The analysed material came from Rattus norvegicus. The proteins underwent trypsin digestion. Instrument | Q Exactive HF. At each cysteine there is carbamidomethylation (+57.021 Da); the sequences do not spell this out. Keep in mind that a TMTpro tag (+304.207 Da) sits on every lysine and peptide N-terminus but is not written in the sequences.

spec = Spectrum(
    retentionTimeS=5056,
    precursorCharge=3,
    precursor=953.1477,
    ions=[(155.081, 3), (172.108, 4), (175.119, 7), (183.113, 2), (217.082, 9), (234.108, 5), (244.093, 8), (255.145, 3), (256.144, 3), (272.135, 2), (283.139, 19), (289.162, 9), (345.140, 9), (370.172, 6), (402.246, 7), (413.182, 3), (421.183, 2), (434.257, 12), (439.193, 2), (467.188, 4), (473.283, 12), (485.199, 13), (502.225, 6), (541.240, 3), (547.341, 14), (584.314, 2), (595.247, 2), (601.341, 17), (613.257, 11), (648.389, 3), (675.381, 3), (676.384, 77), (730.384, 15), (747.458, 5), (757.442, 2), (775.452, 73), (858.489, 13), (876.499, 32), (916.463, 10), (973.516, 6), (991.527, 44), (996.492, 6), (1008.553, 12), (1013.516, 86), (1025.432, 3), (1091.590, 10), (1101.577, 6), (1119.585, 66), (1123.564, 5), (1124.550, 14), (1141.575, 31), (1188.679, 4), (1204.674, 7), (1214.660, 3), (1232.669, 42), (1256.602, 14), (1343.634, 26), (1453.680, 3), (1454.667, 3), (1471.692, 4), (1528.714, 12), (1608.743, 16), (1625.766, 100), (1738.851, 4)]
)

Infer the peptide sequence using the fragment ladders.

Taking the precursor at m/z 953.1477 with its charge of 3+, we get a neutral mass of 2856.421 Da.

y ladder, starting at 19.018 for water plus a proton, read from the C-terminus:
y1 175.119: +156.101 = R
y2 289.162: +114.043 = N
y3 402.246: +113.084 = L/I
y4 473.283: +71.037 = A
y5 601.341: +128.058 = Q
y6 730.384: +129.043 = E
y7 916.463: +186.079 = W
y8 1013.516: +97.053 = P
y9 1141.575: +128.059 = Q
y10 1256.602: +115.027 = D
y11 1343.634: +87.032 = S
y12 1471.692: +128.058 = Q
y13 1528.714: +57.022 = G
y14 1625.766: +97.052 = P
y15 1738.851: +113.085 = L/I
The gap from the last y ion to the whole peptide (MH+) is 1118.58, which corresponds to a stretch of undetermined residues

b series from the N-terminal end, starting value H+ (1.007):
b1 434.257: +433.250 = E with the terminal +304.21
b2 547.341: +113.084 = L/I
b3 676.384: +129.043 = E
b4 775.452: +99.068 = V
b5 876.499: +101.047 = T
b6 991.527: +115.028 = D
b7 1119.585: +128.058 = Q
b8 1232.669: +113.084 = L/I

The peptide that matches is ELEVTDQLPGQSDQPWEQALNR, with a calculated mass of 2856.421 Da. The ladders do not distinguish L from I.

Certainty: near certain
Labelled peaks: internal PG = 155.081, y1 = 175.119, internal TD = 217.082, internal DQ = 244.093, y2-NH3 = 272.135, internal PGQ = 283.139, y2 = 289.162, internal TDQ = 345.140, internal PGQS = 370.172, y3 = 402.246, internal PWE = 413.182, b1 = 434.257, y4 = 473.283, internal PGQSD = 485.199, internal QPWE = 541.240, b2 = 547.341, y5-NH3 = 584.314, y5 = 601.341, internal PGQSDQ = 613.257, a3 = 648.389, b3 = 676.384, y6 = 730.384, a4 = 747.458, b4-H2O = 757.442, b4 = 775.452, b5-H2O = 858.489, b5 = 876.499, y7 = 916.463, b6-H2O = 973.516, b6 = 991.527, y8-NH3 = 996.492, y8 = 1013.516, a7 = 1091.590, b7-H2O = 1101.577, b7 = 1119.585, y9-H2O = 1123.564, y9-NH3 = 1124.550, y9 = 1141.575, a8 = 1204.674, b8-H2O = 1214.660, b8 = 1232.669, y10 = 1256.602, y11 = 1343.634, y12-H2O = 1453.680, y12-NH3 = 1454.667, y12 = 1471.692, y13 = 1528.714, y14-NH3 = 1608.743, y14 = 1625.766, y15 = 1738.851